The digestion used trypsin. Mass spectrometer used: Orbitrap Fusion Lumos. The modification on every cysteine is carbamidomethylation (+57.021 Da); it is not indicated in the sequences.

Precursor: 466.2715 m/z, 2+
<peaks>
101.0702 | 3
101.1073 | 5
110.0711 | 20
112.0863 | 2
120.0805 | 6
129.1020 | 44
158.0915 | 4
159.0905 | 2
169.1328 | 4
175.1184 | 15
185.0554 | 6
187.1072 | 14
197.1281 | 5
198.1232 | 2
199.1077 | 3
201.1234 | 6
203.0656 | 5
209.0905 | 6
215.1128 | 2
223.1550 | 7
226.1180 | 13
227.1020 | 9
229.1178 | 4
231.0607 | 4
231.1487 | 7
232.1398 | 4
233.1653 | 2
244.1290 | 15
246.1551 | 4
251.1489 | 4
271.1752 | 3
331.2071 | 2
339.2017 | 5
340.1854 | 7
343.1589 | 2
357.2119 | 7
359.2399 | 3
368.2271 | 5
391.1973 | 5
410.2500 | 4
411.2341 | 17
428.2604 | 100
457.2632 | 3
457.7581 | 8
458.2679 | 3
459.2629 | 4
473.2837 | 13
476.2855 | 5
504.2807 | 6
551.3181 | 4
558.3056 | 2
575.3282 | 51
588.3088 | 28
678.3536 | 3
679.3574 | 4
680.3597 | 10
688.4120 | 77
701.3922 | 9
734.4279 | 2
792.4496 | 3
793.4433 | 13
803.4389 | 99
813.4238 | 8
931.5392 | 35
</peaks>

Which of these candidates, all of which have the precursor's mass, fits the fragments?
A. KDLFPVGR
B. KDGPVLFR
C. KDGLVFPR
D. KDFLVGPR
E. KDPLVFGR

Choose A, KDLFPVGR. Count of matched b and y ions: 10 for A, 4 for B, 4 for C, 8 for D and 5 for E.

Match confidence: 99%
Explained peaks: 101.1073 -> a1, 112.0863 -> Imm-R-NH3, 120.0805 -> Imm-F, 158.0915 -> y1-NH3, 169.1328 -> int(PV-CO), 175.1184 -> y1, 197.1281 -> int(PV), 201.1234 -> int(DL-CO), 215.1128 -> y2-NH3, 226.1180 -> b2-H2O, 227.1020 -> b2-NH3, 229.1178 -> int(DL), 232.1398 -> y2, 244.1290 -> b2, 331.2071 -> y3, 339.2017 -> b3-H2O, 340.1854 -> b3-NH3, 357.2119 -> b3, 410.2500 -> y4-H2O, 411.2341 -> y4-NH3, 428.2604 -> y4, 457.2632 -> prec-H2O++, 457.7581 -> prec-NH3++, 476.2855 -> a4, 504.2807 -> b4, 558.3056 -> y5-NH3, 575.3282 -> y5, 688.4120 -> y6, 803.4389 -> y7, 931.5392 -> prec